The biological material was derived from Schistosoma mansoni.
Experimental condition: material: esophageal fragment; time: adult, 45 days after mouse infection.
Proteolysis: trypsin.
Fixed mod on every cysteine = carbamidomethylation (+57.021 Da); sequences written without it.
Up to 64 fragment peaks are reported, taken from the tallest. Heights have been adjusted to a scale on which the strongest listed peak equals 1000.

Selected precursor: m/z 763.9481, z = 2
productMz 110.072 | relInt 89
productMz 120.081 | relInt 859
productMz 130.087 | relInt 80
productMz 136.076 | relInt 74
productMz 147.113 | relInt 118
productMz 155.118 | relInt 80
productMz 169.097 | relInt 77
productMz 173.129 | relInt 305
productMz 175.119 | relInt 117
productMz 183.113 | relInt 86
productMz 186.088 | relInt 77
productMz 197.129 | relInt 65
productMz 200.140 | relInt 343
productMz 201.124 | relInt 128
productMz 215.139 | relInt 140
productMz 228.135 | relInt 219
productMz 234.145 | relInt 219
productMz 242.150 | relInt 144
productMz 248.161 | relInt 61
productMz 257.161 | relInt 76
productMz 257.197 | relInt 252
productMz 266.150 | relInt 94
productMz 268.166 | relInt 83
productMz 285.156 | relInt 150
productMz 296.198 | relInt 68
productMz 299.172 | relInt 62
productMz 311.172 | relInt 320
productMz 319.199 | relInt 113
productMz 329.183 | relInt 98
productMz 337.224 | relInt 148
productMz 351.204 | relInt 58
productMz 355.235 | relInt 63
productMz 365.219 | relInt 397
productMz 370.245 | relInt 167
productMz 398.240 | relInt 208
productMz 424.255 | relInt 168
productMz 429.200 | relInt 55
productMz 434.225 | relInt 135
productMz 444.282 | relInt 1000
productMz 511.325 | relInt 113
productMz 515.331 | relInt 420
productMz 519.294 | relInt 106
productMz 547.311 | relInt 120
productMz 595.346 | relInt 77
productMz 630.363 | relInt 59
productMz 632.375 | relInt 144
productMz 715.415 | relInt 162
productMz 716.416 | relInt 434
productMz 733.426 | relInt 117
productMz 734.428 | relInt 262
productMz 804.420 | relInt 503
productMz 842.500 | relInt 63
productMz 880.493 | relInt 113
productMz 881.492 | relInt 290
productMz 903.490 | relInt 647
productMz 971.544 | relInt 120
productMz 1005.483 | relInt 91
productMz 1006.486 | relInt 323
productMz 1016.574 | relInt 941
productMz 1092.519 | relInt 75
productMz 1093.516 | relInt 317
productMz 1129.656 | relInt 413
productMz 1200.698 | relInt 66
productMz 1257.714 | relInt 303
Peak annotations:
175.12	y(1) +R
515.33	y(5)
630.36	y(6) +D
804.42	y(8) +SS
903.49	y(9) +V
1016.57	y(10) +I
1129.66	y(11) +I
1200.70	y(12) +A
1257.71	y(13) +G
398.24	b(5)
511.33	b(6) +I
257.16	y(2)-NH3
370.25	a(5)
242.15	int(IGA)
355.24	int(IGAI)
Interpretation: GVIGAIIVSSDGIAVR, probability 0.99
Molecular formula: C67H119N19O21 | Calculated monoisotopic mass: 1525.8828 Da | Precursor mass error: -0.7 ppm | Explained intensity: 32% | Bonds covered: 9 of 15 | From protein: Dynein light chain roadblock (Q15ET8) | Taxon: Schistosoma mansoni | Observed mass: 1525.882 Da
Probable co-eluting peptide: TVPPAVPGITFLSGGQSELDATK (3+, m/z 762.41): y(1) 147.11, b(2) 201.12, y(2) 248.16, y(3) 319.20, y(4) 434.23, y(5) 547.31, y(10) 1005.48, y(11) 1092.52